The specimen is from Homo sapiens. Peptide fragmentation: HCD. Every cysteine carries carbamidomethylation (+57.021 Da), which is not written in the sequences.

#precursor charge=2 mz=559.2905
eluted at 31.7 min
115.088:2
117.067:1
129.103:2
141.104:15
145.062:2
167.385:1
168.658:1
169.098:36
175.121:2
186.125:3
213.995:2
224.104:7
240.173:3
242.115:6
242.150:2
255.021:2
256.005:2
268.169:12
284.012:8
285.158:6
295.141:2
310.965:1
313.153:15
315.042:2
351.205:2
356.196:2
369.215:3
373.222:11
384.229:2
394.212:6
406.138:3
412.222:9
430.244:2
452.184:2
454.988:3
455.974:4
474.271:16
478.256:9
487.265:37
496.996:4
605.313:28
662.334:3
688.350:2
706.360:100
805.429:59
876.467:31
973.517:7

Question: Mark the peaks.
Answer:
a2 117.067
PA-CO internal 141.104
b2 145.062
PA internal 169.098
y1 175.121
b3-H2O 224.104
b3 242.115
PAV internal 268.169
a4 285.158
b4-H2O 295.141
b4 313.153
y3-NH3 356.196
PAVT internal 369.215
y3 373.222
a5 384.229
b5-H2O 394.212
b5 412.222
y4 474.271
y9-H2O^2+ 478.256
y9^2+ 487.265
y5 605.313
y6-H2O 688.350
y6 706.360
y7 805.429
y8 876.467
y9 973.517

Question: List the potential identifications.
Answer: GSPAVTMTPTR
Probability: 99%
Competing matches: none

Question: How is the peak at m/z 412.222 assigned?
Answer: The annotation at m/z 412.222 is b5, which stands for the first 5 residues (GSPAV), charge 1+.

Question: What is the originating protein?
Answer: Rho GTPase-activating protein 19 (ARHGAP19, Q14CB8), residues 469 to 479.